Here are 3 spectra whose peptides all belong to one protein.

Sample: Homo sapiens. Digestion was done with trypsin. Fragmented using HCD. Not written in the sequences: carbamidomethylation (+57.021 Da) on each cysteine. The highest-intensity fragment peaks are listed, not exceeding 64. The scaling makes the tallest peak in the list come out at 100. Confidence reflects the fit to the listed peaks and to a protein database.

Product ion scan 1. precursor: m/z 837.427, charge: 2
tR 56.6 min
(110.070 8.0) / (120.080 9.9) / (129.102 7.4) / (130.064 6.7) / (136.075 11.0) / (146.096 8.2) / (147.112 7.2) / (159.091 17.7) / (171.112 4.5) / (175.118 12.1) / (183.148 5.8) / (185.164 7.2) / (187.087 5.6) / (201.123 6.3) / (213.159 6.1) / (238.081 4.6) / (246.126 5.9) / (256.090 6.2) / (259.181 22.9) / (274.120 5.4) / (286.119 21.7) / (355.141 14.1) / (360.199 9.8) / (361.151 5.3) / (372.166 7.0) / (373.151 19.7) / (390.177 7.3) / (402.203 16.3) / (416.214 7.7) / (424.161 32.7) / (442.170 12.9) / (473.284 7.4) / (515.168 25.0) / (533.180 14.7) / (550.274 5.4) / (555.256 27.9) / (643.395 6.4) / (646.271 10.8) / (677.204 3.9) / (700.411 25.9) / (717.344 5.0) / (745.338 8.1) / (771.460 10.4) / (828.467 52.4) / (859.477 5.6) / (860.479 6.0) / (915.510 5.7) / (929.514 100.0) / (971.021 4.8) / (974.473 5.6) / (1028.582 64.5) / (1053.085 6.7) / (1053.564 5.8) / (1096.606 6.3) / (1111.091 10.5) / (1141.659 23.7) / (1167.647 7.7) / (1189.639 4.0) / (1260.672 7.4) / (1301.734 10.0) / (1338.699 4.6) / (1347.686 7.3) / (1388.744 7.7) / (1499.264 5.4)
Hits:
1. (ac)-GWSCLVTGAGGLLGQR (near certain)
Fragment assignments:
(110.070 8.0) = unknown / (120.080 9.9) = unknown / (129.102 7.4) = unknown / (130.064 6.7) = unknown / (136.075 11.0) = unknown / (146.096 8.2) = unknown / (147.112 7.2) = unknown / (159.091 17.7) = immonium W / (171.112 4.5) = internal-GL / (175.118 12.1) = y1 / (183.148 5.8) = unknown / (185.164 7.2) = internal-LV-CO / (187.087 5.6) = unknown / (201.123 6.3) = internal-VT / (213.159 6.1) = internal-LV / (238.081 4.6) = unknown / (246.126 5.9) = internal-WS-CO / (256.090 6.2) = unknown / (259.181 22.9) = unknown / (274.120 5.4) = internal-WS / (286.119 21.7) = b2 / (355.141 14.1) = b3-H2O / (360.199 9.8) = y3 / (361.151 5.3) = unknown / (372.166 7.0) = unknown / (373.151 19.7) = b3 / (390.177 7.3) = unknown / (402.203 16.3) = unknown / (416.214 7.7) = unknown / (424.161 32.7) = unknown / (442.170 12.9) = unknown / (473.284 7.4) = y4 / (515.168 25.0) = b4-H2O / (533.180 14.7) = b4 / (550.274 5.4) = unknown / (555.256 27.9) = unknown / (643.395 6.4) = y6 / (646.271 10.8) = b5 / (677.204 3.9) = unknown / (700.411 25.9) = y7 / (717.344 5.0) = a6 / (745.338 8.1) = b6 / (771.460 10.4) = y8 / (828.467 52.4) = y9 / (859.477 5.6) = unknown / (860.479 6.0) = unknown / (915.510 5.7) = unknown / (929.514 100.0) = y10 / (971.021 4.8) = unknown / (974.473 5.6) = unknown / (1028.582 64.5) = y11 / (1053.085 6.7) = unknown / (1053.564 5.8) = unknown / (1096.606 6.3) = unknown / (1111.091 10.5) = unknown / (1141.659 23.7) = y12 / (1167.647 7.7) = unknown / (1189.639 4.0) = unknown / (1260.672 7.4) = unknown / (1301.734 10.0) = unknown / (1338.699 4.6) = unknown / (1347.686 7.3) = unknown / (1388.744 7.7) = y14 / (1499.264 5.4) = unknown

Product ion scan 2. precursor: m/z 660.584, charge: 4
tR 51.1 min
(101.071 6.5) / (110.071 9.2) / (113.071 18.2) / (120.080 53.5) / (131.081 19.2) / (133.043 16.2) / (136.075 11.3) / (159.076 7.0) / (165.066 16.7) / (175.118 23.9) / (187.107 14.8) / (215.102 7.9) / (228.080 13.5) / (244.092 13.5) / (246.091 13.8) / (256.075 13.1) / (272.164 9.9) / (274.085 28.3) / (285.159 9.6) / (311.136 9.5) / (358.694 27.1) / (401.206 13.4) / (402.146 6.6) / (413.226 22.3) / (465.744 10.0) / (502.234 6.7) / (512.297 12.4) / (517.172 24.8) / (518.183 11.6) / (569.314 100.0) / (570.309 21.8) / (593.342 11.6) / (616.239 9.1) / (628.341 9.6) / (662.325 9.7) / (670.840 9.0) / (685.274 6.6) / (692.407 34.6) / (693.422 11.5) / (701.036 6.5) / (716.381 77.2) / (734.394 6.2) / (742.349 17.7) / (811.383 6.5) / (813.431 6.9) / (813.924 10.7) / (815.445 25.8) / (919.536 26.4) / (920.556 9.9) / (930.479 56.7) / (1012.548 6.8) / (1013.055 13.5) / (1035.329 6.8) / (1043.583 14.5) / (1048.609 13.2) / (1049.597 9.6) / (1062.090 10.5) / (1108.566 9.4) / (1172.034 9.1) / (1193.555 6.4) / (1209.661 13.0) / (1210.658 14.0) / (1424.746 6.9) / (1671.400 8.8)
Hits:
1. (ac)-ACQDVSVVIHTACIIDVFGVTHR (near certain)
Fragment assignments:
(101.071 6.5) = immonium Q / (110.071 9.2) = immonium H / (113.071 18.2) = unknown / (120.080 53.5) = immonium F / (131.081 19.2) = unknown / (133.043 16.2) = immonium C(cam) / (136.075 11.3) = unknown / (159.076 7.0) = unknown / (165.066 16.7) = unknown / (175.118 23.9) = y1 / (187.107 14.8) = internal-VS / (215.102 7.9) = internal-DV / (228.080 13.5) = unknown / (244.092 13.5) = internal-QD / (246.091 13.8) = a2 / (256.075 13.1) = b2-H2O / (272.164 9.9) = unknown / (274.085 28.3) = b2 / (285.159 9.6) = y5(2+) / (311.136 9.5) = unknown / (358.694 27.1) = y6(2+) / (401.206 13.4) = internal-DVSV / (402.146 6.6) = b3 / (413.226 22.3) = y3 / (465.744 10.0) = y8(2+) / (502.234 6.7) = internal-CIID / (512.297 12.4) = y4 / (517.172 24.8) = b4 / (518.183 11.6) = unknown / (569.314 100.0) = y5 / (570.309 21.8) = y10-NH3(2+) / (593.342 11.6) = unknown / (616.239 9.1) = b5 / (628.341 9.6) = unknown / (662.325 9.7) = b12(2+) / (670.840 9.0) = unknown / (685.274 6.6) = b6-H2O / (692.407 34.6) = unknown / (693.422 11.5) = unknown / (701.036 6.5) = unknown / (716.381 77.2) = y6 / (734.394 6.2) = unknown / (742.349 17.7) = b13(2+) / (811.383 6.5) = unknown / (813.431 6.9) = unknown / (813.924 10.7) = unknown / (815.445 25.8) = y7 / (919.536 26.4) = unknown / (920.556 9.9) = unknown / (930.479 56.7) = y8 / (1012.548 6.8) = y18(2+) / (1013.055 13.5) = y18(2+) iso1 / (1035.329 6.8) = unknown / (1043.583 14.5) = y9 / (1048.609 13.2) = unknown / (1049.597 9.6) = unknown / (1062.090 10.5) = y19(2+) / (1108.566 9.4) = unknown / (1172.034 9.1) = unknown / (1193.555 6.4) = unknown / (1209.661 13.0) = unknown / (1210.658 14.0) = unknown / (1424.746 6.9) = unknown / (1671.400 8.8) = unknown

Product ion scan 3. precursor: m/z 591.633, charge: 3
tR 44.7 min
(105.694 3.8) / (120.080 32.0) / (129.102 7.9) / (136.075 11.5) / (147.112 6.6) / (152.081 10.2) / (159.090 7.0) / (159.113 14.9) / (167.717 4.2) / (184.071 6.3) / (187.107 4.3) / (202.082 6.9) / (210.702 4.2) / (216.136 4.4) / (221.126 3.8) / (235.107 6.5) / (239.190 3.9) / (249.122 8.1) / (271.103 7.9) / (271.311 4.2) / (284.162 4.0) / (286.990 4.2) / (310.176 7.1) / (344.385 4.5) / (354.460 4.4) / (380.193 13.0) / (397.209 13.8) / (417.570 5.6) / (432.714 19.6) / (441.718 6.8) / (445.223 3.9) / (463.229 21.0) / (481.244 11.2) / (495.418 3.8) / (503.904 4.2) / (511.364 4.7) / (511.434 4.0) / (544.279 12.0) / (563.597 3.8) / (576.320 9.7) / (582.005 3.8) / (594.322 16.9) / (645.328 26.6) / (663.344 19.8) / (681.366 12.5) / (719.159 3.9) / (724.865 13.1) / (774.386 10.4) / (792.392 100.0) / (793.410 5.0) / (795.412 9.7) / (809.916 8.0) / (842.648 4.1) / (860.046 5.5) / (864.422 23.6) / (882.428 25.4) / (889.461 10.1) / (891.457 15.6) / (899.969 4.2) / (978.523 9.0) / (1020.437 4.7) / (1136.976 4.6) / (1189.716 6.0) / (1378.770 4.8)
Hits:
1. (ac)-HTVTLSNSVFTFSYK (near certain)
Fragment assignments:
(105.694 3.8) = unknown / (120.080 32.0) = immonium F / (129.102 7.9) = y1-H2O / (136.075 11.5) = immonium Y / (147.112 6.6) = y1 / (152.081 10.2) = a1 / (159.090 7.0) = unknown / (159.113 14.9) = internal-SV-CO / (167.717 4.2) = unknown / (184.071 6.3) = internal-SN-H2O / (187.107 4.3) = internal-SV / (202.082 6.9) = internal-SN / (210.702 4.2) = unknown / (216.136 4.4) = unknown / (221.126 3.8) = unknown / (235.107 6.5) = internal-FS / (239.190 3.9) = unknown / (249.122 8.1) = internal-FT / (271.103 7.9) = unknown / (271.311 4.2) = unknown / (284.162 4.0) = unknown / (286.990 4.2) = unknown / (310.176 7.1) = y2 / (344.385 4.5) = unknown / (354.460 4.4) = unknown / (380.193 13.0) = b3 / (397.209 13.8) = y3 / (417.570 5.6) = unknown / (432.714 19.6) = b8-H2O(2+) / (441.718 6.8) = b8(2+) / (445.223 3.9) = unknown / (463.229 21.0) = b4-H2O / (481.244 11.2) = b4 / (495.418 3.8) = unknown / (503.904 4.2) = unknown / (511.364 4.7) = unknown / (511.434 4.0) = unknown / (544.279 12.0) = y4 / (563.597 3.8) = unknown / (576.320 9.7) = b5-H2O / (582.005 3.8) = unknown / (594.322 16.9) = b5 / (645.328 26.6) = y5 / (663.344 19.8) = b6-H2O / (681.366 12.5) = b6 / (719.159 3.9) = unknown / (724.865 13.1) = unknown / (774.386 10.4) = y6-H2O / (792.392 100.0) = y6 / (793.410 5.0) = unknown / (795.412 9.7) = b7 / (809.916 8.0) = unknown / (842.648 4.1) = unknown / (860.046 5.5) = unknown / (864.422 23.6) = b8-H2O / (882.428 25.4) = b8 / (889.461 10.1) = unknown / (891.457 15.6) = y7 / (899.969 4.2) = unknown / (978.523 9.0) = unknown / (1020.437 4.7) = unknown / (1136.976 4.6) = unknown / (1189.716 6.0) = unknown / (1378.770 4.8) = unknown

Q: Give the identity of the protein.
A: 3 beta-hydroxysteroid dehydrogenase/Delta 5-->4-isomerase type 2 (HSD3B2, P26439).

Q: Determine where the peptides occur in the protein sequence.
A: GWSCLVTGAGGLLGQR (2-17), ACQDVSVVIHTACIIDVFGVTHR (71-93), HTVTLSNSVFTFSYK (317-331).

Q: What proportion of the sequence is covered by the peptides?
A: 54 out of 372 residues (15%).